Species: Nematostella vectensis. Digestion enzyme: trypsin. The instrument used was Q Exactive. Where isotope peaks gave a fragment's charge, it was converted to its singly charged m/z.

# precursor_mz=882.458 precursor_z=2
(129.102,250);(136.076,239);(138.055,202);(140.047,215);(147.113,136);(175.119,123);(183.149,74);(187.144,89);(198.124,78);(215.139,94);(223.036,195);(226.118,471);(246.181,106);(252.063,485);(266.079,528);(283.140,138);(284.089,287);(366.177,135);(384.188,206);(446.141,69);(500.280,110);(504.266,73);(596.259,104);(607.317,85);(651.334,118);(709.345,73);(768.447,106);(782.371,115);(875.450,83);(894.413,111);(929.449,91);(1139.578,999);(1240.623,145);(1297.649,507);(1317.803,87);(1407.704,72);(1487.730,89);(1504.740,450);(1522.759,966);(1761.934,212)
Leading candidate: AGLPQGTPLFMFEEVK
Posterior probability: 99%
Modifications: none; Calculated mass: 1762.8964 Da; Intensity explained: 57%; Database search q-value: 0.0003; Protein: Ubiquitin carboxyl-terminal hydrolase 7 (NEMVEDRAFT_v1g172482, A7SNG8); Precursor neutral mass: 1762.901 Da
Fragment assignments:
m/z 1139.578: y(9)
m/z 1522.759: y(13)
m/z 1297.649: y(11)
m/z 226.118: int. PQ
m/z 1504.740: y(13)-H2O
m/z 129.102: y(1)-H2O
m/z 384.188: int. PQGT
m/z 1240.623: y(10)
m/z 283.140: int. PQG
m/z 147.113: y(1)
m/z 651.334: y(5)
m/z 782.371: y(6)
m/z 246.181: y(2)
m/z 929.449: y(7)
m/z 607.317: b(7)-H2O
m/z 198.124: int. PQ-CO
m/z 504.266: y(4)
m/z 1407.704: y(12)-H2O